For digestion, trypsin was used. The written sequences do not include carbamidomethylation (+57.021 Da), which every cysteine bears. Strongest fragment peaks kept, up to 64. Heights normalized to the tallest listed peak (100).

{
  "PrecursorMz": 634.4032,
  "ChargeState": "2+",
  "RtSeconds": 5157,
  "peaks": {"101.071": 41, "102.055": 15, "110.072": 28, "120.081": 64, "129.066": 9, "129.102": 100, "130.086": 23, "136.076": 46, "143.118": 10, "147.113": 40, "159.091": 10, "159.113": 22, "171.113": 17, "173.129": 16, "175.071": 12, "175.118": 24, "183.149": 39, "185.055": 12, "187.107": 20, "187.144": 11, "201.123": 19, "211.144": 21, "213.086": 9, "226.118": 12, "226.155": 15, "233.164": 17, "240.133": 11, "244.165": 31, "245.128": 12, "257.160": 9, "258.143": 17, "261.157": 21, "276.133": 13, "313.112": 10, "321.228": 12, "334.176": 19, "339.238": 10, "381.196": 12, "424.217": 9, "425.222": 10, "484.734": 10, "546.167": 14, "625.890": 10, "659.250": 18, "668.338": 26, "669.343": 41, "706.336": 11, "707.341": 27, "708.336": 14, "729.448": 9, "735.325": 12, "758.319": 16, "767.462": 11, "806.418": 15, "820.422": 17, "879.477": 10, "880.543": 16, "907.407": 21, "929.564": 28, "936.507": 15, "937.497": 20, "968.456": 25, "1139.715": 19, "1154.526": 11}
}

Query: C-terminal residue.
K, that is, lysine.

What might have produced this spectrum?
KPITVVEILQK, probability 99%

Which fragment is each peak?
y1 +K	147.113
y6	729.448
y8 +TV	929.564
y10 +PI	1139.715
b2 +KP	226.155
b3 +I	339.238
b7	767.462
b8 +I	880.543
y1-18	129.102
y1-17	130.086
y2-18	257.160
y2-17	258.143
b3-18	321.228
p-17^2	625.890
Imm-Q	101.071
Imm-E	102.055

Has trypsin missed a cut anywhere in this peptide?
Zero missed sites.

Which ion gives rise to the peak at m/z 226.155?
The signal at m/z 226.155 is annotated b2: the first 2 residues (KP), charge 1+.

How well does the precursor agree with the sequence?
theoretical_mz=634.4028; error=+0.6 ppm.